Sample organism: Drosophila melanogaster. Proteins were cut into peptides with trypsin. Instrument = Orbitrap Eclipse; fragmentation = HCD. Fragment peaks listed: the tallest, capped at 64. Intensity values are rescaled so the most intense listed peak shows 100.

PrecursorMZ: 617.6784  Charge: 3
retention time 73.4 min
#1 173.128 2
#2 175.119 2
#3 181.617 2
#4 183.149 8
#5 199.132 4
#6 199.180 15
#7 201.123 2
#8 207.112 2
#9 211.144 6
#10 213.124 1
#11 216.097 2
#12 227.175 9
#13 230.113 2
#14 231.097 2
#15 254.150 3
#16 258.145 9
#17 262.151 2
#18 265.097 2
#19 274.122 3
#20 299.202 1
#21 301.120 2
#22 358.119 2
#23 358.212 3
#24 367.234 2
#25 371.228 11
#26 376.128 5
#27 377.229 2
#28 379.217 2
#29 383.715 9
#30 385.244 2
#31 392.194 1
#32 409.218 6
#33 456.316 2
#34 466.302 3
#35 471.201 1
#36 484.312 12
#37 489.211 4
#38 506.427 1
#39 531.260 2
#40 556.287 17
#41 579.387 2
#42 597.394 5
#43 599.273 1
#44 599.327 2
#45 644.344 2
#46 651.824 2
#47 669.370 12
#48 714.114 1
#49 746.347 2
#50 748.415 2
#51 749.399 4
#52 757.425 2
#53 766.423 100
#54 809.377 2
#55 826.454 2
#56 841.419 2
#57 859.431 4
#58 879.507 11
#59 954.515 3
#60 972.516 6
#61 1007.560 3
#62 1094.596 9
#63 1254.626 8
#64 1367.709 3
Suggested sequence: ILSAVIC[+57.0215]SQLPLFFSR (prob. 0.99)
Modifications: carbamidomethylation on C7
Molecular formula: C86H139N21O22S
Theoretical neutral mass: 1850.0124 Da
Matched intensity: 87%
Taxon: Drosophila melanogaster
Labelled peaks:
173.128 → internal-LS-CO
175.119 → y1
183.149 → internal-LP-CO
199.180 → a2
201.123 → internal-LS
211.144 → internal-LP
216.097 → internal-SQ
227.175 → b2
258.145 → internal-SAV
262.151 → y2
274.122 → internal-IC[+57.0215]
358.119 → internal-C[+57.0215]SQ-H2O
358.212 → internal-PLF
367.234 → b4-H2O
371.228 → internal-LSAV
376.128 → internal-C[+57.0215]SQ
383.715 → y6++
385.244 → b4
392.194 → y3-NH3
409.218 → y3
456.316 → a5
466.302 → b5-H2O
484.312 → b5
489.211 → internal-IC[+57.0215]SQ
556.287 → y4
579.387 → b6-H2O
597.394 → b6
669.370 → y5
748.415 → y6-H2O
749.399 → y6-NH3
757.425 → b7
766.423 → y6
826.454 → b8-H2O
879.507 → y7
954.515 → b9-H2O
972.516 → b9
1007.560 → y8
1094.596 → y9
1254.626 → y10
1367.709 → y11